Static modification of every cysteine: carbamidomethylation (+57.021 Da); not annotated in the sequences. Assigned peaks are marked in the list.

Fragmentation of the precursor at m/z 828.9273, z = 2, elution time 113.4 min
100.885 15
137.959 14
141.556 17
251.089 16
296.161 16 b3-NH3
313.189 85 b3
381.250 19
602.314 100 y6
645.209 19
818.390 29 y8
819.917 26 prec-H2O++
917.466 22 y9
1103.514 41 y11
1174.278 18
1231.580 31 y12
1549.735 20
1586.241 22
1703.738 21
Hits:
* QALIQDAVTDPATGEK: 90%
Modifications: none; Calculated mass: 1655.8366 Da; Error: +2.1 ppm; Bonds covered: 6 of 15; Protein: V-type proton ATPase subunit a (LOC112277881, A0A2K1ICJ6); Location: 212-227

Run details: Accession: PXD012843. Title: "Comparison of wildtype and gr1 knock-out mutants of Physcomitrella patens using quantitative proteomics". The origin of the sample is Physcomitrium patens. Conditions of this sample: material: protonema; treatment: low light; mixed genotypes: wild type background (plastid roGFP2 sensor line) and gr1 knockout. Protein cleavage by trypsin. Precursors were fragmented using HCD; instrument: Q Exactive.